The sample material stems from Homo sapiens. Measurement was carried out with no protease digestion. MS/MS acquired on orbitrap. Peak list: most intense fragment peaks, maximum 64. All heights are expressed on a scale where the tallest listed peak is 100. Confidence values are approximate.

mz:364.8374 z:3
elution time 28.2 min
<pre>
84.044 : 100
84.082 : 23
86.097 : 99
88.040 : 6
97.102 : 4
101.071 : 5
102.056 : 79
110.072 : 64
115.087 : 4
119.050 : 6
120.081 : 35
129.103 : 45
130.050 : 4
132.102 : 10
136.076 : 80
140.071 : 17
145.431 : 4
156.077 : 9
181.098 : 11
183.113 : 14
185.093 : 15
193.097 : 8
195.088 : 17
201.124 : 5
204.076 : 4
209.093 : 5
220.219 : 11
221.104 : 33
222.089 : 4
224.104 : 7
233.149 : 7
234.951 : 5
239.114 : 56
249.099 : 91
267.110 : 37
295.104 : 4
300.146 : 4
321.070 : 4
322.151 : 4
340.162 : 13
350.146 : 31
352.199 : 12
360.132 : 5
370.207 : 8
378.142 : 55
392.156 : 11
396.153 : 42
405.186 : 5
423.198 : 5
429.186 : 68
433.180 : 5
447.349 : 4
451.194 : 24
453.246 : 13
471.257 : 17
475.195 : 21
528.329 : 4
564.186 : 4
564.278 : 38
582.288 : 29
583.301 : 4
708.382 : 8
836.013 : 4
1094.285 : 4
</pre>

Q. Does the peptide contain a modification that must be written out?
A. No.

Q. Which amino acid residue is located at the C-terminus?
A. Residue: leucine or isoleucine (L/I).

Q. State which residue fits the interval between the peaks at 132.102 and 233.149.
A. Gap of 101.047 observed, consistent with residue mass 101.048 for threonine (T).

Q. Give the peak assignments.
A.
  132.102 y1
  233.149 y2
  370.207 y3
  471.257 y4
  267.110 b2
  396.153 b3
  352.199 y3-H2O
  453.246 y4-H2O
  582.288 y5-H2O
  249.099 b2-H2O
  378.142 b3-H2O
  475.195 b4-H2O
  102.056 a1
  239.114 a2
  322.151 THT-H2O internal
  340.162 THT internal
  84.044 imm E-H2O
  86.097 imm L/I
  110.072 imm H

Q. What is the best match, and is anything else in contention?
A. EHEPETHTL
ID confidence: 99%